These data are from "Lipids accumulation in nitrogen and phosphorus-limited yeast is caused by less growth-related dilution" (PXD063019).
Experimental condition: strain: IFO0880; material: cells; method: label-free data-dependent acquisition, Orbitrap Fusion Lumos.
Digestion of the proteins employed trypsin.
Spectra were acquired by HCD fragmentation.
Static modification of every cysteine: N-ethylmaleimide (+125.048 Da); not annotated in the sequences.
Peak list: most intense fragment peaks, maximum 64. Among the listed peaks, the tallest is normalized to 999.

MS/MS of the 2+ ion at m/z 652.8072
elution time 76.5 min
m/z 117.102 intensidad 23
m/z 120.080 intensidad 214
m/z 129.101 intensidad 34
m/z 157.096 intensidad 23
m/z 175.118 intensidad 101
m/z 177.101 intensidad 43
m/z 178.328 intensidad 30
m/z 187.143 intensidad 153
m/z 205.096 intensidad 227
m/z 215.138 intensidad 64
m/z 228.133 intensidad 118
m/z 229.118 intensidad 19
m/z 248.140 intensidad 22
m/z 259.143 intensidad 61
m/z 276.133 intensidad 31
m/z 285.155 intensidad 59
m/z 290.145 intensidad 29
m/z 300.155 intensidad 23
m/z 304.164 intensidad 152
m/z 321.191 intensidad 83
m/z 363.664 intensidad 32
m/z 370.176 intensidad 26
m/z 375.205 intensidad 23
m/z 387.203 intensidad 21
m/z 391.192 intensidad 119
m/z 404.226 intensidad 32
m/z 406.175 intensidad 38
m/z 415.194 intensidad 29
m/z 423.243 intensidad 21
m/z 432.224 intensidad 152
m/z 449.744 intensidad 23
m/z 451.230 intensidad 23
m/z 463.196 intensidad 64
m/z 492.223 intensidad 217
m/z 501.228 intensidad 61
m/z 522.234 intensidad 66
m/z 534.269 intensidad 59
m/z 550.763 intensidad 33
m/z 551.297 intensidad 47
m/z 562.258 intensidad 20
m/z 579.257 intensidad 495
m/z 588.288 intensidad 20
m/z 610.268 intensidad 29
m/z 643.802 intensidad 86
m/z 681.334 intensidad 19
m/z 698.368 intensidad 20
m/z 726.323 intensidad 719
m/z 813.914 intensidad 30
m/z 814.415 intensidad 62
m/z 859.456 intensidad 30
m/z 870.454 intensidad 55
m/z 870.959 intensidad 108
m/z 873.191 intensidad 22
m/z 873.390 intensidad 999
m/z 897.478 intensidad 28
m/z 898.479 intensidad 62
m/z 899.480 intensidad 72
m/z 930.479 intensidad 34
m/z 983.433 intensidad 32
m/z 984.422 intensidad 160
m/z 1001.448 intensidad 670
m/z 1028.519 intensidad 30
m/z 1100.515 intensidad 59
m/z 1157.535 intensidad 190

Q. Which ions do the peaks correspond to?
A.
- imm. F, 120.080
- GV-28 internal, 129.101
- GV internal, 157.096
- y1, 175.118
- a2, 177.101
- b2, 205.096
- VQ internal, 228.133
- QF-28 internal, 248.140
- QF internal, 276.133
- GVQ internal, 285.155
- y2, 290.145
- b3, 304.164
- y6(2+), 363.664
- y3, 391.192
- a4, 404.226
- b4-17, 415.194
- b4, 432.224
- y8-18(2+), 492.223
- y8(2+), 501.228
- y4, 522.234
- y9(2+), 550.763
- b5-17, 562.258
- y5, 579.257
- precursor-18(2+), 643.802
- y6, 726.323
- y7, 873.390
- y8-18, 983.433
- y8-17, 984.422
- y8, 1001.448
- y9, 1100.515
- y10, 1157.535

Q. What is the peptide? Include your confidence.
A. FGVQFFGMTDR
Estimated confidence: confident